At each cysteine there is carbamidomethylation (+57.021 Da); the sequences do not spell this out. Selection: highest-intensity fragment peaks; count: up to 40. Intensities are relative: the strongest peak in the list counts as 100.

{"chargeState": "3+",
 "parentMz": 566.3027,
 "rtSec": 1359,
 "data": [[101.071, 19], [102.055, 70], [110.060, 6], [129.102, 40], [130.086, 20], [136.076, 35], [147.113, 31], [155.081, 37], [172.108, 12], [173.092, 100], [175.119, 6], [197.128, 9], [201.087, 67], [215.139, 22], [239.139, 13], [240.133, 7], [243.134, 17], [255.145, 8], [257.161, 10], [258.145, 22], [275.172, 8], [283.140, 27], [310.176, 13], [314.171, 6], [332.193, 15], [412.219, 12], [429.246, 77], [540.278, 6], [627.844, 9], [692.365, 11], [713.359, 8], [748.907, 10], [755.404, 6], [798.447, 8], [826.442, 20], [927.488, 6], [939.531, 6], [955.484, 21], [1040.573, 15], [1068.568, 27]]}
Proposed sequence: AELEIQRDALEPGQK
Match probability: 98%
Alternative assignments: none in contention
Explained intensity: 77%; Bonds covered: 8 of 14; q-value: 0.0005; Protein match: Adenine phosphoribosyltransferase (APRT, F6RHD5); Order taken from the database: A1-E2, I5-D8, A9-E11
Ions assigned: 147.113 -> y(1), 275.172 -> y(2), 332.193 -> y(3), 429.246 -> y(4), 627.844 -> y(11)++, 692.365 -> y(12)++, 748.907 -> y(13)++, 201.087 -> b(2), 314.171 -> b(3), 955.484 -> b(8), 129.102 -> y(1)-H2O, 130.086 -> y(1)-NH3, 257.161 -> y(2)-H2O, 258.145 -> y(2)-NH3, 412.219 -> y(4)-NH3, 540.278 -> y(5)-H2O, 173.092 -> a(2), 927.488 -> a(8), 155.081 -> PG internal, 215.139 -> EL-CO internal, 243.134 -> EL internal, 283.140 -> PGQ internal, 101.071 -> Imm-Q, 102.055 -> Imm-E

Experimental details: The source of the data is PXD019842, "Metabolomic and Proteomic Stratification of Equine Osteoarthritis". Species of origin: Equus caballus. Sample details: material: synovial fluid; extract: ProteoMiner depleted. Proteins were digested with trypsin. Acquisition instrument: Q Exactive.